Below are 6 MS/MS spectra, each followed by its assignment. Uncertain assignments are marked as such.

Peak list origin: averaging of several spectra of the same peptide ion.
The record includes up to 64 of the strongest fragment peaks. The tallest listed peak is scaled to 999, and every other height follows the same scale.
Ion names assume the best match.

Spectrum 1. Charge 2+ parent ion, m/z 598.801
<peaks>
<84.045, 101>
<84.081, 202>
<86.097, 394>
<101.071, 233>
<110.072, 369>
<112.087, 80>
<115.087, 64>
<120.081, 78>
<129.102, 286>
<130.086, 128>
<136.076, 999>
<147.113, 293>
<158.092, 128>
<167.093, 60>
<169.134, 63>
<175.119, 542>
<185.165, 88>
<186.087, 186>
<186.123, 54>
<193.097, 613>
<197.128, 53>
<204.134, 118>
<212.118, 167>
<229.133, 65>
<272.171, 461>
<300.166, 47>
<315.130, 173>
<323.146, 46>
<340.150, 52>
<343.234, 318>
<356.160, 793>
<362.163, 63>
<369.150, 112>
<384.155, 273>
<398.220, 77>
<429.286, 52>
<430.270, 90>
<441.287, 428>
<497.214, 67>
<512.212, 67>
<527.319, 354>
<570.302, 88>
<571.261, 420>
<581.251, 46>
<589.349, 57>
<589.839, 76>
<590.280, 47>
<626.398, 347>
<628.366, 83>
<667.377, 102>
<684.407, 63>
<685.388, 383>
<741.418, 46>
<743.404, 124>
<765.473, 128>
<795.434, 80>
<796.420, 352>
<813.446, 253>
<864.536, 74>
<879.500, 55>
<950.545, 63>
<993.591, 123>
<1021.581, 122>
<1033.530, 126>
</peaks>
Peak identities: 147.113: y1+ +K, 343.234: y3+ +PV, 430.270: y4+ +S, 527.319: y5+ +P, 628.366: y6+ +T, 685.388: y7+ +G, 813.446: y8+ +Q, 1033.530: y9+ +Y(cam), 384.155: b2+ +YY(cam), 512.212: b3+ +Q, 129.102: y1-H2O+, 130.086: y1-NH3+, 667.377: y7-H2O+, 795.434: y8-H2O+, 796.420: y8-NH3+, 398.220: y8-H2O++, 356.160: a2+, 84.045: immonium Q-NH3, 84.081: immonium K-NH3, 101.071: immonium Q, 136.076: immonium Y
Peptide: YY(cam)QGTPSPVK
Confidence: secure, 99%
Protein: Isocitrate dehydrogenase [NADP] (icd, P08200)

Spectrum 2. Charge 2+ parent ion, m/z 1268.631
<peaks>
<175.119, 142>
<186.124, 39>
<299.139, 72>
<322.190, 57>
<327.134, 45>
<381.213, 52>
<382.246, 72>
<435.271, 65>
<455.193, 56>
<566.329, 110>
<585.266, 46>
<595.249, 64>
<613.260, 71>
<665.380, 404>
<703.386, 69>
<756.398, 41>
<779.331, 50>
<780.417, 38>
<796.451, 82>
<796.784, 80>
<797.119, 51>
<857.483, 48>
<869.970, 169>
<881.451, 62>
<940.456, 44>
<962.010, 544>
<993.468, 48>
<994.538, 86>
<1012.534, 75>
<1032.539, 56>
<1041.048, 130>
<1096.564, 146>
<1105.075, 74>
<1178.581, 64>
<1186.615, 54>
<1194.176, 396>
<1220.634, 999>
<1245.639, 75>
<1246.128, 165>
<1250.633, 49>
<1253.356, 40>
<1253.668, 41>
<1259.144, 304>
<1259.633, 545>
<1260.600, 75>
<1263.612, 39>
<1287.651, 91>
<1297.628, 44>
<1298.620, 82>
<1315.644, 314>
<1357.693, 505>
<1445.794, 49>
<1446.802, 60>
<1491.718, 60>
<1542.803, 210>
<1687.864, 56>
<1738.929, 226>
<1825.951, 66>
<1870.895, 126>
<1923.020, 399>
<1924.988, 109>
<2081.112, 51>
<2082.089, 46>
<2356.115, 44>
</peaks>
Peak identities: 175.119: y1+ +R, 322.190: y2+ +F, 435.271: y3+ +I, 665.380: y5+ +MV, 881.451: y7+ +TD, 994.538: y8+ +L, 1220.634: y10+ +PE, 1357.693: y11+ +H, 327.134: b2+ +YY, 455.193: b3+ +Q, 613.260: b5+ +GT, 993.468: b9+, 1032.539: y18-H2O++, 1096.564: y19-H2O++, 1178.581: y20-NH3++, 595.249: b5-H2O+, 779.331: b7-H2O+, 1298.620: b11-H2O+, 299.139: a2+, 585.266: a5+, 1259.633: parent-H2O++, 381.213: int. PSPV
Peptide: YYQGTPSPVK(cm)HPELTDMVIFR
Confidence: secure, 99%
Protein: Isocitrate dehydrogenase [NADP] (icd, P08200)

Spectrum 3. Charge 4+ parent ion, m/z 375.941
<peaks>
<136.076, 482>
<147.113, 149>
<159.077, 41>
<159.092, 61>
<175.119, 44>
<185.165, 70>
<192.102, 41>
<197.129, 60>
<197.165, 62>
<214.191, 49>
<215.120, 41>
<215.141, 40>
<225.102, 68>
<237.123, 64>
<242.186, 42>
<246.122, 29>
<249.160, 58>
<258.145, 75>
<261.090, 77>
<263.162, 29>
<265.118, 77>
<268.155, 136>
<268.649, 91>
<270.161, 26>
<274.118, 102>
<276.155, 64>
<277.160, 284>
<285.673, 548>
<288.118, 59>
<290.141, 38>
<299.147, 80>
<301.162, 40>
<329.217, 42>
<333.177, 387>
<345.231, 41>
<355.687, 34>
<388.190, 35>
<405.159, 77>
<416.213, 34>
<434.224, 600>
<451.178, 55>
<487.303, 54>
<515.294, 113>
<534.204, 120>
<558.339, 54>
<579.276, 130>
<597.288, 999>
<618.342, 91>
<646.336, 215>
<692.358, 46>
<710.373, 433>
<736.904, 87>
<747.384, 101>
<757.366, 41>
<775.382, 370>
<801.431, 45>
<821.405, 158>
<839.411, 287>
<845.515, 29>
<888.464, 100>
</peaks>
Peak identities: 147.113: y1+ +K, 276.155: y2+ +E, 333.177: y3+ +G, 434.224: y4+ +T, 597.288: y5+ +Y, 299.147: y5++, 710.373: y6+ +I, 355.687: y6++, 839.411: y7+ +E, 242.186: b2+ +KI, 329.217: b3+ +S, 515.294: b4+ +W, 258.145: y2-H2O+, 416.213: y4-H2O+, 579.276: y5-H2O+, 290.141: y5-H2O++, 692.358: y6-H2O+, 821.405: y7-H2O+, 214.191: a2+, 487.303: a4+, 159.077: int. TG, 237.123: int. YT-CO, 246.122: int. SW-CO, 265.118: int. YT, 274.118: int. SW, 288.118: int. TGE, 451.178: int. YTGE, 136.076: immonium Y, 159.092: immonium W
Peptide: KISWM(ox)EIYTGEK
Confidence: favoured, 80%
Could also be: KISW(ox)MEIYTGEK, outside chance, 20%
Protein: Isocitrate dehydrogenase [NADP] (icd, P08200)

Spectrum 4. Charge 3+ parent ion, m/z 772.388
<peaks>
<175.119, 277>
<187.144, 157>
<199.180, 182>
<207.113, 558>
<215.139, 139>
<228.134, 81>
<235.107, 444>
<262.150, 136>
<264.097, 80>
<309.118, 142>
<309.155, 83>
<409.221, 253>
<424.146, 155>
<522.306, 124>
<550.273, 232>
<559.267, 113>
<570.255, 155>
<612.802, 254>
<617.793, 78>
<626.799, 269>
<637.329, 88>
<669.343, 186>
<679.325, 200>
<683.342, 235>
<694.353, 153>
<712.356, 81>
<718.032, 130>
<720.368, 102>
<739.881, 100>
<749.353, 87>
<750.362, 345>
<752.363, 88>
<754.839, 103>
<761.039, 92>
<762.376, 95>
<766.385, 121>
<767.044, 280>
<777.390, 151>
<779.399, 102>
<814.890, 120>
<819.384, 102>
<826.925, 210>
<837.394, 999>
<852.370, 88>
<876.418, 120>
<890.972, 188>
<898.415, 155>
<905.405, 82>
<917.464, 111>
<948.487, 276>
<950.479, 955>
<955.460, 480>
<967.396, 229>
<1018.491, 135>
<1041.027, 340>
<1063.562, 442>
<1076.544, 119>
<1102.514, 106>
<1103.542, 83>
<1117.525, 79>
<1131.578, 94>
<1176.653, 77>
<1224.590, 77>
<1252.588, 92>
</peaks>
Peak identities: 175.119: y1+ +R, 679.325: y5+, 750.362: y6+ +A, 837.394: y7+ +S, 950.479: y8+ +L, 1063.562: y9+ +I, 1176.653: y10+ +I, 948.487: y17++, 1041.027: y19++ +GQ, 694.353: y19+++, 1076.544: y20++ +A, 718.032: y20+++, 235.107: b2+ +YA, 570.255: b11++, 1252.588: b12+ +I, 626.799: b12++, 683.342: b13++ +I, 739.881: b14++ +L, 819.384: y7-H2O+, 617.793: b12-H2O++, 207.113: a2+, 1224.590: a12+
Peptide: YAGQDKVNPGSIILSAEMMLR, carrying a sodium ion in place of a proton (+21.982 Da) at an undetermined site
Confidence: secure, 99%
Protein: Isocitrate dehydrogenase [NADP] (icd, P08200)

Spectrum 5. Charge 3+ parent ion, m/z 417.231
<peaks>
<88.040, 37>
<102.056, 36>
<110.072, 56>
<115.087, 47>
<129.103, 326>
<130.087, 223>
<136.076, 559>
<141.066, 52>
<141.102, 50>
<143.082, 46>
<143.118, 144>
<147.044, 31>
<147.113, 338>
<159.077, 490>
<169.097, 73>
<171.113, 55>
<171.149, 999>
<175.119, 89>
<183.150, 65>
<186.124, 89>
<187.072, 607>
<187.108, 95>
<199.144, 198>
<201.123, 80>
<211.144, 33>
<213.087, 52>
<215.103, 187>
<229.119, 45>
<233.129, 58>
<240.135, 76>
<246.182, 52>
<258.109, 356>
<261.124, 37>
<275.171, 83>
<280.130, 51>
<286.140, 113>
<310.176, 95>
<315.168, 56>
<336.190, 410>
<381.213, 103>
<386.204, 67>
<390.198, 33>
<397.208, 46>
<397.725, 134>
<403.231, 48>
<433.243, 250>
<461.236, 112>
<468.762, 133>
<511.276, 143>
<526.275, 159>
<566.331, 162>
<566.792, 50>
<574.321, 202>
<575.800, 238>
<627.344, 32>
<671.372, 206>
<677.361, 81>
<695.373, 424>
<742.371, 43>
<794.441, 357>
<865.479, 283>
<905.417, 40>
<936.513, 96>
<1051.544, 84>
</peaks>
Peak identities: 147.113: y1+ +K, 310.176: y2+ +Y, 381.213: y3+ +A, 566.331: y4+ +K(cam), 695.373: y5+ +E, 794.441: y6+ +V, 397.725: y6++, 865.479: y7+ +A, 433.243: y7++, 936.513: y8+ +A, 468.762: y8++, 1051.544: y9+ +D, 526.275: y9++, 199.144: b2+ +VV, 129.103: y1-H2O+, 130.087: y1-NH3+, 677.361: y5-H2O+, 171.149: a2+, 115.087: int. AA-CO, 143.082: int. AA, 143.118: int. AV-CO, 159.077: int. DA-CO, 171.113: int. AV, 187.072: int. DA, 187.108: int. VD-CO, 201.123: int. VE-CO, 215.103: int. VD, 229.119: int. VE, 258.109: int. DAA, 286.140: int. VDA, 315.168: int. EK(cam), 386.204: int. EK(cam)A, 88.040: immonium D, 102.056: immonium E, 136.076: immonium Y
Peptide: VVDAAVEK(cam)AYK
Confidence: secure, 98%
Protein: Isocitrate dehydrogenase [NADP] (icd, P08200)

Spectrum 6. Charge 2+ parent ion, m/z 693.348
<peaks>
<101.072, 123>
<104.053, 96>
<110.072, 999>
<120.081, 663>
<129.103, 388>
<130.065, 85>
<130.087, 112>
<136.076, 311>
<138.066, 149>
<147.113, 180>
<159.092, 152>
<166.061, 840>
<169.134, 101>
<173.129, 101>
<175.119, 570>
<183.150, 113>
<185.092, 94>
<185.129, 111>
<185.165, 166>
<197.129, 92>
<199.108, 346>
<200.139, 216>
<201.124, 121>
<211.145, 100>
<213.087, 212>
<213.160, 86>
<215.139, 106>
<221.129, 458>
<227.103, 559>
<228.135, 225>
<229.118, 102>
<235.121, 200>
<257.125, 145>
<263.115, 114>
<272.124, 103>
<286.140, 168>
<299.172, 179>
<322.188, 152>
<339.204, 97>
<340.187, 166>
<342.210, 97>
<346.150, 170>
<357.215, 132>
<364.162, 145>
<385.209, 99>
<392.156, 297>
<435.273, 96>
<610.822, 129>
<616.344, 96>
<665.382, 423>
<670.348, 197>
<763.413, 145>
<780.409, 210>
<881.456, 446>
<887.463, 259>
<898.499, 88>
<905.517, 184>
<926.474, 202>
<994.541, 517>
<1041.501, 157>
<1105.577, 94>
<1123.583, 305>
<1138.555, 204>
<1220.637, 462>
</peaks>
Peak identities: 175.119: y1+ +R, 322.188: y2+ +F, 435.273: y3+ +I, 665.382: y5+ +MV, 780.409: y6+ +D, 881.456: y7+ +T, 994.541: y8+ +L, 1123.583: y9+ +E, 1220.637: y10+ +P, 610.822: y10++, 166.061: b1+ +(fo)-H, 263.115: b2+ +P, 392.156: b3+ +E, 1105.577: y9-H2O+, 138.066: a1+, 235.121: a2+, 364.162: a3+, 185.165: int. VI-CO, 197.129: int. LT-H2O, 199.108: int. PE-CO, 213.160: int. VI, 215.139: int. LT, 227.103: int. PE, 340.187: int. PEL, 346.150: int. DMV, 104.053: immonium M, 110.072: immonium H, 120.081: immonium F
Peptide: (fo)-HPELTDMVIFR
Confidence: secure, 99%
Protein: Isocitrate dehydrogenase [NADP] (icd, P08200)

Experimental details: The sample was sourced from Escherichia coli. Dissociation method: HCD.